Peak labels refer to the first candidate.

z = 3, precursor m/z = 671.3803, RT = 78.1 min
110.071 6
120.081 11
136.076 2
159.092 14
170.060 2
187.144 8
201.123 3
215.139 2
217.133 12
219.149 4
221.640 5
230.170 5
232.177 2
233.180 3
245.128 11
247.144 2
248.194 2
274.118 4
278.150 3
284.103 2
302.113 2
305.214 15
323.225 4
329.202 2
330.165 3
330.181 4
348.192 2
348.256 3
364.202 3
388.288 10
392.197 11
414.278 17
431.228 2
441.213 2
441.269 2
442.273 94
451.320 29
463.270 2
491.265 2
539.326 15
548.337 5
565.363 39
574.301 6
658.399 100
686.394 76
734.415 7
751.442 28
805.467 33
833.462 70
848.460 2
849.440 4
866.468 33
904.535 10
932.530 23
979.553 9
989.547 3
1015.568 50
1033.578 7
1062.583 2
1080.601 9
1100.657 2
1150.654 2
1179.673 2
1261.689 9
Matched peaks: 451.320 y1, 565.363 y2, 751.442 y3, 866.468 y4, 979.553 y5, 1080.601 y6, 1179.673 y7, 442.273 b1, 221.640 b1++, 539.326 b2, 686.394 b3, 833.462 b4, 932.530 b5, 1033.578 b6, 1261.689 b8, 548.337 y2-NH3, 734.415 y3-NH3, 848.460 y4-H2O, 849.440 y4-NH3, 1062.583 y6-H2O, 1015.568 b6-H2O, 414.278 a1, 658.399 a3, 805.467 a4, 904.535 a5, 187.144 int TI-CO, 201.123 int VT, 215.139 int TI, 217.133 int PF-CO, 219.149 int FV-CO, 245.128 int PF, 247.144 int FV, 274.118 int DW-CO, 302.113 int DW, 330.165 int TID, 330.181 int FVT-H2O, 348.192 int FVT, 392.197 int PFF, 491.265 int PFFV, 110.071 imm H, 120.081 imm F, 159.092 imm W, 305.214 whole tag
Best match: (+304.21)-HPFFVTIDWNK(+304.21)
Conf.: 0.99
Close rivals: -
Modifications: a TMTpro tag on the N-terminus and a TMTpro tag on K11
Molecular formula: C85[13C]14H144N18[15N]4O22
Calculated mass: 2011.1177 Da
Mass error: +0.7 ppm
Backbone bonds with an ion: 10 of 10
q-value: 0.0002
Protein match: Ribosomal protein S6 kinase (Rps6ka2, A0A8I6AWJ2)
Observed mass: 2011.119 Da

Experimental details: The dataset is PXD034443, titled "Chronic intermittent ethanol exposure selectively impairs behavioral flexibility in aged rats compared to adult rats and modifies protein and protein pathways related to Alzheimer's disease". Taxonomy: Rattus norvegicus. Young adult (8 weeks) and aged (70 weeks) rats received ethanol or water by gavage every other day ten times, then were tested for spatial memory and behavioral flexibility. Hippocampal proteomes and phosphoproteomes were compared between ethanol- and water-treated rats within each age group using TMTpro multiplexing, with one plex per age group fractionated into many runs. Recorded for this sample: material: hippocampus; time: aged (70 weeks old at start); tmt mix: ethanol gavage and water gavage rats; fraction: 20. Digestion enzyme: trypsin. Data were collected on Q Exactive HF.